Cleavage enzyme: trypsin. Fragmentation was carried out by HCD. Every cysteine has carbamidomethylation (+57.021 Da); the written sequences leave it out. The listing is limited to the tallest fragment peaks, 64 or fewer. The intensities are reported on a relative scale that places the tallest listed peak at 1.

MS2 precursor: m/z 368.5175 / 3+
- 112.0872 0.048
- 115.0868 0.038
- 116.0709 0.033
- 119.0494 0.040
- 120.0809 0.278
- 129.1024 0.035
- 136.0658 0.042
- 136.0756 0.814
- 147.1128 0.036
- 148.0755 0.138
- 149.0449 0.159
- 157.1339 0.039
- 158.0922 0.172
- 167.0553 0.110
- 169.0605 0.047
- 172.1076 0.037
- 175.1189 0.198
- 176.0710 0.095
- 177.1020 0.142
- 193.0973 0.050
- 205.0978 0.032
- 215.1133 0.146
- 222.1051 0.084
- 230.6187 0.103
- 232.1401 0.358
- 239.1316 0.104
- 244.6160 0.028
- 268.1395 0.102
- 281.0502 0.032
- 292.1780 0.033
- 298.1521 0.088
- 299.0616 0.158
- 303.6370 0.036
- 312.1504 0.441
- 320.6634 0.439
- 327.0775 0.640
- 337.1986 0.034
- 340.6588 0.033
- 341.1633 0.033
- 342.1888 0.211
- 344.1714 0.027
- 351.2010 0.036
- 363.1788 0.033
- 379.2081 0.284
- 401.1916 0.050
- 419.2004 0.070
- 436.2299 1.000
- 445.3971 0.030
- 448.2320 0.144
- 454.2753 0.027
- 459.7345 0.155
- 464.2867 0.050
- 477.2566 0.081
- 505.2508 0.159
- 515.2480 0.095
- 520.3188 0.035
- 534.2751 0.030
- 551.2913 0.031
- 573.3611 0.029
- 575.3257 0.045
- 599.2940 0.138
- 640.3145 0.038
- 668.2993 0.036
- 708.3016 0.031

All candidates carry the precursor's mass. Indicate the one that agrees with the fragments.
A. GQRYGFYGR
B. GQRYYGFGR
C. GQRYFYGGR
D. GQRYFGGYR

B - GQRYYGFGR.

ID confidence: confident, 99%
Annotated peaks:
y(1)	175.1189
y(2)	232.1401
y(3)	379.2081
y(4)	436.2299
y(5)	599.2940
y(7) 2+	459.7345
b(3)	342.1888
b(4)	505.2508
y(2)-NH3	215.1133
y(4)-NH3	419.2004
y(8)-NH3 2+	515.2480
b(2)-NH3	169.0605
b(4)-NH3 2+	244.6160
a(2)	158.0922
a(4)	477.2566
internal GF-CO	177.1020
internal GF	205.0978
internal QRY	448.2320
Imm-R-NH3	112.0872
Imm-F	120.0809
Imm-Y	136.0756